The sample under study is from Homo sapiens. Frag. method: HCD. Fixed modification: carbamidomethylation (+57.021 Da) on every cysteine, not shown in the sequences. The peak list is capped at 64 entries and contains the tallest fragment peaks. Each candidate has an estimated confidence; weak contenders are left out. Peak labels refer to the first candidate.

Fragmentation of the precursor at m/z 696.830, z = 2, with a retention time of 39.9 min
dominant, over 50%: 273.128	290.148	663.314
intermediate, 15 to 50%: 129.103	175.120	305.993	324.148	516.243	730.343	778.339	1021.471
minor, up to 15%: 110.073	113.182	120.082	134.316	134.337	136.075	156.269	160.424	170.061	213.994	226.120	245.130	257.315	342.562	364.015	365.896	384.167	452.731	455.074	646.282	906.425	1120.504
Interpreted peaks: 175.120 = y1, 290.148 = y2, 516.243 = y4, 663.314 = y5, 778.339 = y6, 1021.471 = y8, 273.128 = b2, 730.343 = b6, 646.282 = y5-NH3, 245.130 = a2, 120.082 = imm(F)
Proposed sequence: [Acetyl]-MVVDKDFPEDR
Estimated confidence: 99%
Share of listed intensity explained: 63% | Backbone bonds with an ion: 7 of 10 | Neutral mass: 1391.645 Da